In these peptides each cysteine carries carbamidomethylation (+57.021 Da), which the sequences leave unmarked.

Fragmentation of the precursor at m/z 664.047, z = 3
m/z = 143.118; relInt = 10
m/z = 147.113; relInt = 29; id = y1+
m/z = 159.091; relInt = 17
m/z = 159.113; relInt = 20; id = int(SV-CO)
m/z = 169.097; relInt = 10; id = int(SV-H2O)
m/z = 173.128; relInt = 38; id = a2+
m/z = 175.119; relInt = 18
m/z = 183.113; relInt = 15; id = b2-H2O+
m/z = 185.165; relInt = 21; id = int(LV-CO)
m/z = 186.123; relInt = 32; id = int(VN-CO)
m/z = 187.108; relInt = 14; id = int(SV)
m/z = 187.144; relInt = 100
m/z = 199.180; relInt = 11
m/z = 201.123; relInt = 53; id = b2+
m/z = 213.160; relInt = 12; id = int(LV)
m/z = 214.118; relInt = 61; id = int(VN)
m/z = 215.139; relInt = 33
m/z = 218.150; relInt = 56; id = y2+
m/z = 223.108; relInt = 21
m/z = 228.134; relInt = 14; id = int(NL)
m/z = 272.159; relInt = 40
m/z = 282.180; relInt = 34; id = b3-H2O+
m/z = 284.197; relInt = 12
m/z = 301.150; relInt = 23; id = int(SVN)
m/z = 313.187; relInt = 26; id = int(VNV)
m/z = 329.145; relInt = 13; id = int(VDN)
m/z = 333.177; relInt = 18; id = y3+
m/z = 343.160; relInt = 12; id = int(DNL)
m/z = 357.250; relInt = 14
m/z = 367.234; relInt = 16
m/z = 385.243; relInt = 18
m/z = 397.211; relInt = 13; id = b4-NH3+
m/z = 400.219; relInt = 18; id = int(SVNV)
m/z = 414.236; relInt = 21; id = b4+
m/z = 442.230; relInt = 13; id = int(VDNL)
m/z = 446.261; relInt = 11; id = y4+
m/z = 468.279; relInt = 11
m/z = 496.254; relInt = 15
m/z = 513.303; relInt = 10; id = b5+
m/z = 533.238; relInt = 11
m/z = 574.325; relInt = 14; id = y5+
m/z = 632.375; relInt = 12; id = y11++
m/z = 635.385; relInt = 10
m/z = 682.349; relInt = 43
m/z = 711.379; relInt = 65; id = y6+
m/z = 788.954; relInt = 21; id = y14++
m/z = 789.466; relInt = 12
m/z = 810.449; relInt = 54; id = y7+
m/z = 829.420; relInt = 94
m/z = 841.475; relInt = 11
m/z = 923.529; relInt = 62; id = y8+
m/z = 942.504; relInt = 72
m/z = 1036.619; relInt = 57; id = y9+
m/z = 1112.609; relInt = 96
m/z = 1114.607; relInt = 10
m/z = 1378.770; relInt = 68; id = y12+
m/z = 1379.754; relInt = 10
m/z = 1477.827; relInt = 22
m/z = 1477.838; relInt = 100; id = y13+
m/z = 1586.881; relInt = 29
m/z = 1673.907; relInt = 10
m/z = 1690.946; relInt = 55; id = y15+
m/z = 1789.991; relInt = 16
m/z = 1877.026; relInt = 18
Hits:
1. LSVNVVDNLLLVHQIDAK [99%]
Mods: none | Calculated monoisotopic mass: 1989.1259 Da | Intensity explained: 58% | Bonds covered: 15 of 17 | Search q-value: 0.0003

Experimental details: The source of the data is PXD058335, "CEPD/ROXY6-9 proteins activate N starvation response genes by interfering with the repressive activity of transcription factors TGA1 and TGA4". This sample is of Arabidopsis thaliana origin. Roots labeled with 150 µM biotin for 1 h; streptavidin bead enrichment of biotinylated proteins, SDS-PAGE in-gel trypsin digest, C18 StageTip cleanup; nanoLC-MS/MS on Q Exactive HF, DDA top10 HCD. Sample details: strain: Col-0; material: root; treatment: biotin 150 µM, 1 h; extract: streptavidin pull-down of biotinylated proteins. Enzyme: trypsin. Spectra were acquired on Q Exactive HF. Fragment m/z values are singly charged equivalents where a charge could be assigned, and as recorded otherwise.